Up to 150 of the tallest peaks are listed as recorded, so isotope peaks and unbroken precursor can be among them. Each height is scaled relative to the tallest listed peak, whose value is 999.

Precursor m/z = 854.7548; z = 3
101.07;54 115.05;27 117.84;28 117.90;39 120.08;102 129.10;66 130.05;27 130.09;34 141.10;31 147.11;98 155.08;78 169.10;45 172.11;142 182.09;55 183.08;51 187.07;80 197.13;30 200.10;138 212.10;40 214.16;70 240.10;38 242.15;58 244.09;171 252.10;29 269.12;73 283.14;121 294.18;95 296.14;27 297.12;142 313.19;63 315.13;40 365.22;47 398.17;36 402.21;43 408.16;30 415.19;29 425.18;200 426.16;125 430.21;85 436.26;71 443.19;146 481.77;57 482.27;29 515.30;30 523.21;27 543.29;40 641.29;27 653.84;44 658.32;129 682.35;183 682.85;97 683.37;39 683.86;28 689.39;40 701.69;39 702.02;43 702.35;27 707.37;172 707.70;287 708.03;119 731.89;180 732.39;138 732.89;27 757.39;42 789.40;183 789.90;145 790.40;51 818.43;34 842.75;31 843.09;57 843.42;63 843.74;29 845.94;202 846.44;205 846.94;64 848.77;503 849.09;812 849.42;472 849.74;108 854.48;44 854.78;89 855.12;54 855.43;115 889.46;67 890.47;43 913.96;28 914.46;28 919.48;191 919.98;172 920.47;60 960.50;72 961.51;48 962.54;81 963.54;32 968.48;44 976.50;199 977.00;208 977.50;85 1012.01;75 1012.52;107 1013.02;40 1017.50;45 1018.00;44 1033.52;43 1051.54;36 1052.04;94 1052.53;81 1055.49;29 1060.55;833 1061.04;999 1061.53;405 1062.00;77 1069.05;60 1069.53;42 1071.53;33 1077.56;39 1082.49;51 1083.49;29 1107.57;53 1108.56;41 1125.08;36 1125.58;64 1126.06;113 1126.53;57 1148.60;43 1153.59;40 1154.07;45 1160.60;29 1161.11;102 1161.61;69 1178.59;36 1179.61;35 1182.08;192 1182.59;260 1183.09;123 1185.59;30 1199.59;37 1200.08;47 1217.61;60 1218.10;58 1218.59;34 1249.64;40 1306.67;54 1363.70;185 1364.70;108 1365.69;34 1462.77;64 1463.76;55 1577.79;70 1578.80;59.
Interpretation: QAGGEPANFLDVGGTADAARVEAAFK
Match confidence: fairly high
Modifications: none
Calculated mass: 2561.2510 Da
Precursor error: -3.3 ppm
Neutral mass: 2561.243 Da
Ions assigned:
ion	m/z
a1	101.07
internal GG	115.05
F immonium	120.08
y1-H2O	129.10
y1-NH3	130.09
internal PA-CO	141.10
y1	147.11
internal PA	169.10
a2	172.11
b2-H2O	182.09
b2-NH3	183.08
internal GE	187.07
b2	200.10
b3-NH3	240.10
internal GGE	244.09
internal PAN	283.14
y2	294.18
b4-H2O	296.14
b4-NH3	297.12
internal AGGE	315.13
y3	365.22
a5	415.19
b5-H2O	425.18
b5-NH3	426.16
internal PANF	430.21
y4	436.26
b5	443.19
y9++	481.77
y9++ iso1	482.27
b6-NH3	523.21
internal PANFL	543.29
y13++	653.84
internal PANFLD	658.32
y14++	682.35
y14++ iso1	682.85
y15++	731.89
y15++ iso1	732.39
y15++ iso2	732.89
y16++	789.40
y16++ iso1	789.90
y16++ iso2	790.40
y17++	845.94
y17++ iso1	846.44
y17++ iso2	846.94
y18++	919.48
y18++ iso1	919.98
y9	962.54
y19++	976.50
y19++ iso1	977.00
y19++ iso2	977.50
y20++	1012.01
y20++ iso1	1012.52
y20++ iso2	1013.02
y21-H2O++	1051.54
y21-NH3++	1052.04
b22-NH3++	1055.49
y21++	1060.55
y21++ iso1	1061.04
y10	1077.56
b11-H2O	1082.49
b11-H2O iso1	1083.49
b24-NH3++	1126.53
y11	1148.60
y23++	1153.59
y24++	1182.08
y24++ iso1	1182.59
y24++ iso2	1183.09
y25++	1217.61
y25++ iso1	1218.10
y25++ iso2	1218.59
y12	1249.64
y13	1306.67
y14	1363.70
y14 iso1	1364.70
y15	1462.77
y15 iso1	1463.76
y16	1577.79
y16 iso1	1578.80

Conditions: Organisms in this study: Cellulophaga lytica and Pseudosulfitobacter pseudonitzschiae. Proteolytic enzyme: trypsin. The instrument was Orbitrap Exploris 480, and the fragmentation method was HCD.